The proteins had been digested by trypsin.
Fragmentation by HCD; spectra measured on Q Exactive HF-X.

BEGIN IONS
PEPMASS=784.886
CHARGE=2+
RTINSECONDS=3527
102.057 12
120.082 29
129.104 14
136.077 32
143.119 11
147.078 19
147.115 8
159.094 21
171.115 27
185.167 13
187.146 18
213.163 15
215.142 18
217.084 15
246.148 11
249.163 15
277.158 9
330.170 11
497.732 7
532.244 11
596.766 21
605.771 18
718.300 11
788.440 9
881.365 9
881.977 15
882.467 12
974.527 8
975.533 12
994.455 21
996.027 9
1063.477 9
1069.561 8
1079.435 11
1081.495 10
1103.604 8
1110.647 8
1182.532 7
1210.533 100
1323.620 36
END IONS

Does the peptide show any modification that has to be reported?
No modifications to list.

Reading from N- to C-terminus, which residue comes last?
Glycine, i.e. G.

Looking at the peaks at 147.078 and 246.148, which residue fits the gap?
The gap equals 99.070 and corresponds to valine (V), which has a residue mass of 99.068.

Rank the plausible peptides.
#1 MDRWEYLSEIVAG: 0.99

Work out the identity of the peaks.
* 1210.533 = b9
* 1323.620 = b10
* 136.077 = Imm-Y
* 171.115 = int VA
* 159.094 = Imm-W
* 596.766 = b9-18^2
* 994.455 = b7
* 147.078 = y2
* 605.771 = b9^2
* 213.163 = int IV
* 217.084 = int SE
* 249.163 = int YL-28
* 185.167 = int IV-28
* 102.057 = Imm-E
* 143.119 = int VA-28
* 532.244 = b8-18^2
* 330.170 = int LSE
* 246.148 = y3
* 718.300 = b5
* 1081.495 = b8
* 277.158 = int YL
* 881.365 = b6
* 1063.477 = b8-18
* 1182.532 = a9
* 497.732 = b7^2

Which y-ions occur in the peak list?
y2 and y3.

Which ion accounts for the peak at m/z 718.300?
Identity of m/z 718.300: b5 - the first 5 residues (MDRWE), charge 1+.

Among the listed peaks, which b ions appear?
b5, b6, b7, b8, b9 and b10.